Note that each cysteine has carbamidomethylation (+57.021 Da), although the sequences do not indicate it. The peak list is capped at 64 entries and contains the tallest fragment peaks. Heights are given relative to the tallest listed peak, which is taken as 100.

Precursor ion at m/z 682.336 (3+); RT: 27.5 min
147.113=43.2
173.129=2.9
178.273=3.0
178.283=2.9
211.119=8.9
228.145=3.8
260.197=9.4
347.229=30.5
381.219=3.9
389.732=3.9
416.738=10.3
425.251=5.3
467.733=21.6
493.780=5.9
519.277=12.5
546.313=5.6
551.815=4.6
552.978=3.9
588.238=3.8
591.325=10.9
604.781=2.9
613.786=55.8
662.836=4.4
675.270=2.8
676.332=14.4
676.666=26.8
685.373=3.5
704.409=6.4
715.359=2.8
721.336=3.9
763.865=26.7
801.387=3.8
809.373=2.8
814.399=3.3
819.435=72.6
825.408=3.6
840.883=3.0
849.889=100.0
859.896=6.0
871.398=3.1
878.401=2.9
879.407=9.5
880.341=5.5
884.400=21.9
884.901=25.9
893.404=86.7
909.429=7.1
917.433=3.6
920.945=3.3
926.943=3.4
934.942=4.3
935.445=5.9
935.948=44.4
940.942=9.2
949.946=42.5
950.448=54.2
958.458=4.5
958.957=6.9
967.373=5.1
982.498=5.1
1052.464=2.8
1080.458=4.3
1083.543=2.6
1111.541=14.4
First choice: ARVTYIDYEGRSDGDSIK - high, 99%
Chemical formula: C87H137N25O32
Monoisotopic mass: 2043.9861 Da
Intensity explained: 80%
Peak annotations:
147.113	y_1
211.119	b_2-17
228.145	b_2
260.197	y_2
347.229	y_3
467.733	y_9^2
519.277	y_5
591.325	b_5
604.781	y_11-18^2
613.786	y_11^2
662.836	b_11^2
676.332	precursor-18^3
676.666	precursor-17^3
704.409	b_6
721.336	y_7
763.865	b_13^2
809.373	y_14^2
819.435	b_7
840.883	b_15-18^2
849.889	b_15^2
859.896	y_15^2
884.400	b_16-18^2
884.901	b_16-18^2 iso1
893.404	b_16^2
909.429	y_16^2
917.433	y_9-17
940.942	b_17-18^2
949.946	b_17^2
950.448	b_17^2 iso1
982.498	b_8
1083.543	a_9
1111.541	b_9

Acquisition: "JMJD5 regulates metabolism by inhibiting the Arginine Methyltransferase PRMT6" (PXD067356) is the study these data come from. Organisms in this study: Homo sapiens and Mus musculus. Recorded for this sample: genotype: JMJD5 catalytically dead mutant. The proteins had been digested by trypsin. MS/MS on Orbitrap Fusion Lumos, fragmentation by HCD.